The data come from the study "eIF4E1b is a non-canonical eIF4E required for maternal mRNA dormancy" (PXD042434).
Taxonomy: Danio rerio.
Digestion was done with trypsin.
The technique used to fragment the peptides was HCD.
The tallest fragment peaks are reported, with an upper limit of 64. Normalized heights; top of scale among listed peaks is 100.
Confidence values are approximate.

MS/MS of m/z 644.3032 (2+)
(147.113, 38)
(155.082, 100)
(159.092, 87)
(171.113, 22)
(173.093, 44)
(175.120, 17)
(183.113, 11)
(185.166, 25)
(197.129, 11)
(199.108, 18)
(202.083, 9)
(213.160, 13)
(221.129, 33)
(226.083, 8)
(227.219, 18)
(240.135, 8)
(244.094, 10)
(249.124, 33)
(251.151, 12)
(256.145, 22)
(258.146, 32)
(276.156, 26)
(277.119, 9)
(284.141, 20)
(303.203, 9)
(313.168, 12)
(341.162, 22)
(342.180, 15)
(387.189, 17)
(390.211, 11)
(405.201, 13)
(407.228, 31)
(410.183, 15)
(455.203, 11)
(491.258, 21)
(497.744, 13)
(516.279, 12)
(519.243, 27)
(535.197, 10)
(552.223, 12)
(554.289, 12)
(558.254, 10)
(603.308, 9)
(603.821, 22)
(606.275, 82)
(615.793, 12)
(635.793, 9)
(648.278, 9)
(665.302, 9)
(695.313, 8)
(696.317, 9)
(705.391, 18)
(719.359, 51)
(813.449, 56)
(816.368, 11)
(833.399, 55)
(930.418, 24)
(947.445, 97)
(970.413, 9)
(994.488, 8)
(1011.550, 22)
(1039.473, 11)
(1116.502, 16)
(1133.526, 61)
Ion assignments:
147.113,y1
276.156,y2
405.201,y3
519.243,y4
606.275,y5
719.359,y6
833.399,y7
947.445,y8
1133.526,y9
615.793,y10^2
155.082,b2
341.162,b3
455.203,b4
258.146,y2-H2O
387.189,y3-H2O
930.418,y8-NH3
1116.502,y9-NH3
552.223,b5-NH3
665.302,b6-NH3
313.168,a3
635.793,precursor-NH3^2
202.083,SN internal
226.083,NE-H2O internal
244.094,NE internal
256.145,PW-CO internal
284.141,PW internal
342.180,NNL internal
159.092,imm W
Plausible peptides:
1. GPWNNLSNEEK (confidence 0.99)
Molecular formula: C55H82N16O20; Theoretical neutral mass: 1286.5891 Da; Share of listed intensity explained: 60%; Bonds covered: 10 of 10; Order not fixed by the main ion series: none